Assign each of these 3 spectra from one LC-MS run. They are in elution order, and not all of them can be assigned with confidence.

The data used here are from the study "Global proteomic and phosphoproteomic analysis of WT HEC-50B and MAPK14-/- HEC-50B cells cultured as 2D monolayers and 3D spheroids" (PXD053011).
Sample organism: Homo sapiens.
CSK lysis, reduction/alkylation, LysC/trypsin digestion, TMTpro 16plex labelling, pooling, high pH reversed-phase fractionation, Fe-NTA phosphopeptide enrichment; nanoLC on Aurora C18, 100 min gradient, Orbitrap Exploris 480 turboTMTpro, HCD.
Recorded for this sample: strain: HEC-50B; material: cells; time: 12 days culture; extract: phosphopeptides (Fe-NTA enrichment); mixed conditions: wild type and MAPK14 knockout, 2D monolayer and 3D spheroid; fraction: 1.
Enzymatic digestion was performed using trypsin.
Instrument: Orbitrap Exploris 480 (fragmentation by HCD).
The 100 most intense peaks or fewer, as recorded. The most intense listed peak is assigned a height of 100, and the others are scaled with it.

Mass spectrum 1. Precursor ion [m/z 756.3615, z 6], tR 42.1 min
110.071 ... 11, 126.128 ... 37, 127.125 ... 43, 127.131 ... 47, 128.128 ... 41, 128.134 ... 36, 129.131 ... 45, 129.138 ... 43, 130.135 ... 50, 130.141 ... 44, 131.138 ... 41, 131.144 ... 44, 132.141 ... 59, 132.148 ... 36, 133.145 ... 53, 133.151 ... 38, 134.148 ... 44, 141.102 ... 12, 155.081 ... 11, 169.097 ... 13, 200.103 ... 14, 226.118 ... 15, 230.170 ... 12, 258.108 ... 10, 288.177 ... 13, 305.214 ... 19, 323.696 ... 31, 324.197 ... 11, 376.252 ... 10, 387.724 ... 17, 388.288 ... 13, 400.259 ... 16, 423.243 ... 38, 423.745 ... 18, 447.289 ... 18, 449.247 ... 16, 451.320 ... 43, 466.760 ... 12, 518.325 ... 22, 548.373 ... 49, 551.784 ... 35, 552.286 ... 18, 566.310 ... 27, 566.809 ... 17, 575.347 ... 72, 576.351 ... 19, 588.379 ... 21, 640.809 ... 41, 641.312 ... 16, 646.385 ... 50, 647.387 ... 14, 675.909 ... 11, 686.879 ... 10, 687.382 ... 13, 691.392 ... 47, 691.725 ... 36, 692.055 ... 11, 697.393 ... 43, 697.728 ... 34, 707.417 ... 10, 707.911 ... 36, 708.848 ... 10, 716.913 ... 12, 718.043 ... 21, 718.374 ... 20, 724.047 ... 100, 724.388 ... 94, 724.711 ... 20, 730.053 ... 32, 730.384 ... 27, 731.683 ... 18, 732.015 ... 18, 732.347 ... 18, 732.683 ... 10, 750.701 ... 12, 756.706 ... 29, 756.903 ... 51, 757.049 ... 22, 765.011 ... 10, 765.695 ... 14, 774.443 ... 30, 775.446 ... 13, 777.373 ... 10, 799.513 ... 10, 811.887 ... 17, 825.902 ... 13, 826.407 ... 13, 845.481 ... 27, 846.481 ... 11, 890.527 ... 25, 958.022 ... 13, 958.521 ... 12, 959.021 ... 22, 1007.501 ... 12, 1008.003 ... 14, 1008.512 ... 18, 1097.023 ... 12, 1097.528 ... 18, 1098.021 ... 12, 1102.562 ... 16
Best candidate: [TMTpro]-AAAGAQASQAQLGEAAGPASETPAGTESPHSSAS[Phospho]PC[Carbamidomethyl]QEHK[TMTpro], probability 0.50; [TMTpro]-AAAGAQASQAQLGEAAGPASETPAGTESPHS[Phospho]SASPC[Carbamidomethyl]QEHK[TMTpro], probability 0.20; [TMTpro]-AAAGAQASQAQLGEAAGPASETPAGTESPHSS[Phospho]ASPC[Carbamidomethyl]QEHK[TMTpro], probability 0.20
Localization is not certain.
Identified fragments (best match):
- b4, 575.347
- tag reporter, 132.141
- tag reporter, 133.145
- tag reporter, 130.135
- b5, 646.385
- tag reporter, 127.131
- tag reporter, 129.131
- tag reporter, 130.141
- tag reporter, 134.148
- tag reporter, 131.144
- tag reporter, 129.138
- tag reporter, 127.125
- y1, 451.320
- tag reporter, 131.138
- tag reporter, 128.128
- tag reporter, 133.151
- y4^2+, 423.243
- tag reporter, 126.128
- tag reporter, 128.134
- tag reporter, 132.148
- y6^2+, 551.784
- b6, 774.443
- b7, 845.481
- b3, 518.325
- y2, 588.379
- tag ion, 305.214
- b4 13C, 576.351
- b2, 447.289
- y18-H3PO4^2+ 13C, 1097.528
- y4^2+ 13C, 423.745
- y6^2+ 13C, 552.286
- y6, 1102.562
- internal AGP, 226.118
- internal AAG, 200.103
- b5 13C, 647.387
- y12-H3PO4^2+ 13C, 826.407
- b6 13C, 775.446
- y12-H3PO4^2+, 825.902
- y18-H3PO4^2+, 1097.023
- y18-H3PO4^2+ 13C2, 1098.021
- imm(H), 110.071
- b7 13C, 846.481
- internal GEA, 258.108
- b1, 376.252
- y11-H3PO4^2+, 777.373
- y10-H3PO4^2+, 708.848

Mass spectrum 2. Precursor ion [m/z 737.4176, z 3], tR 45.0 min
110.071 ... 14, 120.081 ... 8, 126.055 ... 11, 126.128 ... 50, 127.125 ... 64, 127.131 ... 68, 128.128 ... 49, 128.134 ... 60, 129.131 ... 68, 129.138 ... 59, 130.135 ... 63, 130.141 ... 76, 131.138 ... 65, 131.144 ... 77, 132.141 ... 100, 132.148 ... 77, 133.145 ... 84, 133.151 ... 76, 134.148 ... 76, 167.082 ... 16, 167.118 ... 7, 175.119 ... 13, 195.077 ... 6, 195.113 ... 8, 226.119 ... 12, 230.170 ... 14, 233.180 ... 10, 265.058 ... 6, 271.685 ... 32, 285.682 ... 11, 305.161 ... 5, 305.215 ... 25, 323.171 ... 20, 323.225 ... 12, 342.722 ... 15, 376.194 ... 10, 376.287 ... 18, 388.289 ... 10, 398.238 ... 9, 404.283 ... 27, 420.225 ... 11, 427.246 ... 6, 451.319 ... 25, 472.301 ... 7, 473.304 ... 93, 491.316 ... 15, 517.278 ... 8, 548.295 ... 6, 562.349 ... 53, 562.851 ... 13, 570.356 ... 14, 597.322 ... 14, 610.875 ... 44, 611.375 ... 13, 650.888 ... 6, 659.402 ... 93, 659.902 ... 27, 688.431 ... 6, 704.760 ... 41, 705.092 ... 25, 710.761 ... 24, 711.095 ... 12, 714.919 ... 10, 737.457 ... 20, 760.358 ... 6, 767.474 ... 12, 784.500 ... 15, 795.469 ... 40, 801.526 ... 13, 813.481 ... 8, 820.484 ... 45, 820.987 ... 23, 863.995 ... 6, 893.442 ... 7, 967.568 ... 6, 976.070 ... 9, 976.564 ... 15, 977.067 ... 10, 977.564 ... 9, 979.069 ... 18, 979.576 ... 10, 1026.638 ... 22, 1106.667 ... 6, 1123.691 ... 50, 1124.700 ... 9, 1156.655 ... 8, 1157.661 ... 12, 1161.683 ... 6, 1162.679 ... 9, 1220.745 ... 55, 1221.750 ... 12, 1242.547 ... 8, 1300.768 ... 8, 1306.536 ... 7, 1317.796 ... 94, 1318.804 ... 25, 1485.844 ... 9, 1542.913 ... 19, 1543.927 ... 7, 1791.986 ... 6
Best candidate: [TMTpro]-VS[Phospho]PPQPPPPQPPRK[TMTpro], probability 0.99
Molecular formula: C86[13C]14H163N22[15N]4O27P; Calculated mass: 2209.2270 Da; Intensity explained: 82%; Cleavages seen: 9 of 13
Identified fragments:
- tag reporter, 132.141
- y9, 1317.796
- y9^2+, 659.402
- b2-H3PO4, 473.304
- tag reporter, 133.145
- tag reporter, 131.144
- tag reporter, 132.148
- tag reporter, 130.141
- tag reporter, 133.151
- tag reporter, 134.148
- tag reporter, 129.131
- tag reporter, 127.131
- tag reporter, 131.138
- tag reporter, 127.125
- tag reporter, 130.135
- tag reporter, 128.134
- tag reporter, 129.138
- y8, 1220.745
- y7^2+, 562.349
- tag reporter, 126.128
- y7, 1123.691
- tag reporter, 128.128
- y12^2+, 820.484
- y8^2+, 610.875
- precursor-H3PO4^3+, 704.760
- b5-H3PO4, 795.469
- y9^2+ 13C, 659.902
- b1, 404.283
- y1, 451.319
- precursor-H3PO4^3+ 13C, 705.092
- y9 13C, 1318.804
- tag ion, 305.215
- y12^2+ 13C, 820.987
- y6, 1026.638
- internal PPQ, 323.171
- y11, 1542.913
- a1, 376.287
- y4-NH3, 784.500
- b3-H3PO4, 570.356
- y8^2+ 13C, 611.375
- y4, 801.526
- y7^2+ 13C, 562.851
- internal PQ, 226.119
- y8 13C, 1221.750
- internal PPQP, 420.225
- y10-NH3^2+, 714.919
- y7 13C, 1124.700
- internal PP, 195.113
- internal PPQPP, 517.278
- y9-NH3, 1300.768
- y11 13C, 1543.927
- internal PP-CO, 167.118
- b5, 893.442
- y7-NH3, 1106.667
- internal S[Phospho]P, 265.058
- y9-NH3^2+, 650.888

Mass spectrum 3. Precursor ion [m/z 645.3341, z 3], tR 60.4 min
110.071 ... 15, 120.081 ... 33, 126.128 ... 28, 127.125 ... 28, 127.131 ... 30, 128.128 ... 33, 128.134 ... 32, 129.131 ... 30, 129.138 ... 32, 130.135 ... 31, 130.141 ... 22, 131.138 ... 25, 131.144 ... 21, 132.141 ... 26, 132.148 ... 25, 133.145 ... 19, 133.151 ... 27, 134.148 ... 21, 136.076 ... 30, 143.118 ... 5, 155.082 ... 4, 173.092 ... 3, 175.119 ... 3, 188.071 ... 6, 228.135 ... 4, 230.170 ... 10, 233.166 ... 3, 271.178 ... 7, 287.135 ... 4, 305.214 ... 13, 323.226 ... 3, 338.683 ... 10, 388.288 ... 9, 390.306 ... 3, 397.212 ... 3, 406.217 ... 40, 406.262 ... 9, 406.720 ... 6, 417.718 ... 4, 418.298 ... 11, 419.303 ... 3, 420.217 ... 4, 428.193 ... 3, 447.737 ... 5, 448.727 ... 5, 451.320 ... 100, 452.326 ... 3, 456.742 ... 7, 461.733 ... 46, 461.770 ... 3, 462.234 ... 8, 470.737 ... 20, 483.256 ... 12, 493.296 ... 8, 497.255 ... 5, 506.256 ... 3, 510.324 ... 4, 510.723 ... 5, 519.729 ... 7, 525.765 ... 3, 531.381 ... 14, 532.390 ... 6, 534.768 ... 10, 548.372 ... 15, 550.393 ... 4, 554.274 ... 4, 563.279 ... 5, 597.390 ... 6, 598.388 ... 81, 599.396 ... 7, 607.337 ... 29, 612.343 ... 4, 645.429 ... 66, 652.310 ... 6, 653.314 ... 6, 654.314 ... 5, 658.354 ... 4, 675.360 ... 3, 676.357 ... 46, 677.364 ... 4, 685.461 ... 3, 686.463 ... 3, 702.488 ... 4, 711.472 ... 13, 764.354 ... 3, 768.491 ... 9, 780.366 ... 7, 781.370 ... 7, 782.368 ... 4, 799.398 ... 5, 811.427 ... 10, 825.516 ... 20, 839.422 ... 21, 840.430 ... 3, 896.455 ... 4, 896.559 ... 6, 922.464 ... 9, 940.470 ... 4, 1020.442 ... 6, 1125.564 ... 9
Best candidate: [TMTpro]-TSNS[Phospho]YTAGGLFK[TMTpro], probability 0.99
Molecular formula: C71[13C]14H135N16[15N]4O28P; Calculated mass: 1932.9843 Da; Intensity explained: 64%; Cleavages seen: 9 of 11
Identified fragments:
- y1, 451.320
- y2, 598.388
- b4-H3PO4, 676.357
- imm(F), 120.081
- tag reporter, 128.128
- tag reporter, 128.134
- tag reporter, 129.138
- tag reporter, 130.135
- tag reporter, 127.131
- tag reporter, 129.131
- imm(Y), 136.076
- b3, 607.337
- tag reporter, 126.128
- tag reporter, 127.125
- tag reporter, 133.151
- tag reporter, 132.141
- tag reporter, 132.148
- tag reporter, 131.138
- tag reporter, 130.141
- b5-H3PO4, 839.422
- tag reporter, 134.148
- tag reporter, 131.144
- y5, 825.516
- tag reporter, 133.145
- tag ion, 305.214
- y3, 711.472
- y4, 768.491
- b1, 406.262
- b2, 493.296
- y2 13C, 599.396
- b6-H2O, 1020.442
- y6, 896.559
- internal GGL, 228.135
- b4-H3PO4 13C, 677.364
- b6-H3PO4, 940.470
- internal TA-H2O, 155.082
- internal TAGG, 287.135
- internal TA, 173.092
- b5-H3PO4 13C, 840.430
- y1 13C, 452.326